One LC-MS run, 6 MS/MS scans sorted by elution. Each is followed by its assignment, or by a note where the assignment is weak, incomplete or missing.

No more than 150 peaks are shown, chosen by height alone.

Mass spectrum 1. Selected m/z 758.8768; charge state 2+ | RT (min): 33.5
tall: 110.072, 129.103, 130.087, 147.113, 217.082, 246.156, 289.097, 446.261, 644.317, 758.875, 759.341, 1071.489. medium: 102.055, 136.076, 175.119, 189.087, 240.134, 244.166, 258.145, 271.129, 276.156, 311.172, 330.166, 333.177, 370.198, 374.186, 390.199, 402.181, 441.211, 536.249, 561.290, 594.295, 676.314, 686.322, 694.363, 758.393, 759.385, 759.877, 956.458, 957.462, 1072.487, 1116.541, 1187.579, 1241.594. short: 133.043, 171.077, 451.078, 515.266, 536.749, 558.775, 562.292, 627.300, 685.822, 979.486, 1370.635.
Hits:
1) SEIAHRFN[Deamidated]DLGEK, 99%
Fragment annotation:
ion	m/z
y1	147.113
b2	217.082
p²⁺	758.875
y1-H2O	129.103
y4	446.261
b9	1071.489
y1-NH3	130.087
immonium H	110.072
y3	333.177
b8	956.458
y5	561.290
b9 13C	1072.487
a2	189.087
y2-H2O	258.145
y10	1187.579
b6	694.363
b3	330.166
immonium E	102.055
b8 13C	957.462
y2	276.156
b9²⁺	536.249
b12²⁺ 13C	686.322
y6	676.314
y10²⁺	594.295
y9	1116.541
b11	1241.594
b12²⁺	685.822
b12	1370.635
y8	979.486
y9²⁺	558.775
b9²⁺ 13C	536.749
y5 13C	562.292

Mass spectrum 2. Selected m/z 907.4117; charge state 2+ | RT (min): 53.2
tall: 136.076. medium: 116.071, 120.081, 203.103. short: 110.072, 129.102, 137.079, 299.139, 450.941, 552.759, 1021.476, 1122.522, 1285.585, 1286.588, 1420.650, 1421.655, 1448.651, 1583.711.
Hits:
1) FFTREPQDTYYYSP, 90%
Fragment annotation:
ion	m/z
immonium Y	136.076
y1	116.071
y2	203.103
immonium F	120.081
b8	1021.476
b10	1285.585
b11	1448.651
a11	1420.650
a11 13C	1421.655
b9	1122.522
b10 13C	1286.588
immonium Y 13C	137.079
b9-H2O²⁺	552.759

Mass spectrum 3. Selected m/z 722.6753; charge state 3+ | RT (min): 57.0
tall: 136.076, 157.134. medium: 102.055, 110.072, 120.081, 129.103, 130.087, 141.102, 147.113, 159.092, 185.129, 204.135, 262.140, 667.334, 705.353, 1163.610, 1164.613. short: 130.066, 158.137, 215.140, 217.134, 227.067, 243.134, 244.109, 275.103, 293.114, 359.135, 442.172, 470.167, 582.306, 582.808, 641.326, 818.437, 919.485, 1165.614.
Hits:
1) ALEDGWDSEPFTLTERDGK, 90%
Fragment annotation:
ion	m/z
a2	157.134
y10	1163.610
immonium W	159.092
y1-H2O	129.103
b2	185.129
immonium F	120.081
y1	147.113
y10 13C	1164.613
y1-NH3	130.087
immonium E	102.055
y6	705.353
y2	204.135
y10²⁺	582.306
y8	919.485
y10²⁺ 13C	582.808
internal TL	215.140
internal GW	244.109
internal DGW	359.135
internal LE	243.134
y7	818.437
y10 13C2	1165.614
a2 13C	158.137

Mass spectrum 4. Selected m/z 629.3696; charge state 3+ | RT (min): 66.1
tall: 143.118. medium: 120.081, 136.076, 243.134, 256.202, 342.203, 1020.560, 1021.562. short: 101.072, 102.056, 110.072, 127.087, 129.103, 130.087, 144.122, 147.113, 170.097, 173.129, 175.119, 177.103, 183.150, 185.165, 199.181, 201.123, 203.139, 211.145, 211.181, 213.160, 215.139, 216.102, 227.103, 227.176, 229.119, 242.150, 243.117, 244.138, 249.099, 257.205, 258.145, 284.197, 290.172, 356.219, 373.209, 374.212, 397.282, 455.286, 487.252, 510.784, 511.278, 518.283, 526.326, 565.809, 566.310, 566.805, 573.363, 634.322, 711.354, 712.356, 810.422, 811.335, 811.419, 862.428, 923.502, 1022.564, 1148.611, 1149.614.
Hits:
1) [Carbamidomethyl]-ILIEVLQPLVAEHQAR, 70%
Fragment annotation:
ion	m/z
a1	143.118
a2	256.202
y9	1020.560
y9 13C	1021.562
internal IE	243.134
internal IEV	342.203
y6	711.354
b2	284.197
internal EV-CO	201.123
internal EV	229.119
internal PL-CO	183.150
immonium Q	101.072
immonium H	110.072
y7	810.422
y4	511.278
y9²⁺	510.784
a1 13C	144.122
internal PL	211.145
b4	526.326
internal LQ	242.150
y9 13C2	1022.564
internal LI	227.176
internal IE-CO	215.139
a2 13C	257.205
y10	1148.611
y1	175.119
y10-H2O²⁺ 13C	566.310
y10-H2O²⁺	565.809
y6 13C	712.356
internal VL-CO	185.165
internal VL	213.160
y8	923.502
internal LIEV	455.286
internal LI-CO	199.181
b3	397.282
internal LIE	356.219
y10 13C	1149.614
immonium E	102.056
y7 13C	811.419
internal IE 13C	244.138

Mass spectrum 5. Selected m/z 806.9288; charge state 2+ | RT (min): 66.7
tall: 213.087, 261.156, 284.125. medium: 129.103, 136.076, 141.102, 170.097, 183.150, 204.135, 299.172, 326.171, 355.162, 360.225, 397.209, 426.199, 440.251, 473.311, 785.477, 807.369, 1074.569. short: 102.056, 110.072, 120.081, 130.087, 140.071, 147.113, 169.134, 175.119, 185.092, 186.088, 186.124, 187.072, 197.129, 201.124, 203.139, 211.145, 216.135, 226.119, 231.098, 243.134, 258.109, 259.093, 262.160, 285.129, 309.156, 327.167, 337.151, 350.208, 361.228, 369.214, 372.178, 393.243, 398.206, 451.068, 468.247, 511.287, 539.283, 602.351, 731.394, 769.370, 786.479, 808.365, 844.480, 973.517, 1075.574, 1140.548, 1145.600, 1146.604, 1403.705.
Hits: unidentified

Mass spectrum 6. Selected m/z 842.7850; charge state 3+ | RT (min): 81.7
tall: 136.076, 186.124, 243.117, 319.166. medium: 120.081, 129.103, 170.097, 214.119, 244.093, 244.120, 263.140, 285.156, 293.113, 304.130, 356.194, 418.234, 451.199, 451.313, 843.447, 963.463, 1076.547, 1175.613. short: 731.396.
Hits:
1) [Carbamidomethyl]-GVAALTSDPAVQAIVLDTASDVLDK, 40%
Fragment annotation:
ion	m/z
a2	186.124
y1-H2O	129.103
b4	356.194
b2	214.119
b3	285.156
y10	1076.547
y9	963.463
y11	1175.613

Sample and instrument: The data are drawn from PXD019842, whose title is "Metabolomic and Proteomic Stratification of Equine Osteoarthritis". In terms of species, the sample is from Equus caballus. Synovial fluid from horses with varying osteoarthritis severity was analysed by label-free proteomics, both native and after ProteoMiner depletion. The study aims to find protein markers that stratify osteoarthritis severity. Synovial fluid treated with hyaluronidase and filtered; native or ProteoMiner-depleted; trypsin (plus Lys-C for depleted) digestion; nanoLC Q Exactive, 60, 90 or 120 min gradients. Conditions of this sample: material: synovial fluid; extract: ProteoMiner depleted. The protein sample was treated with trypsin for digestion. Source instrument: Q Exactive.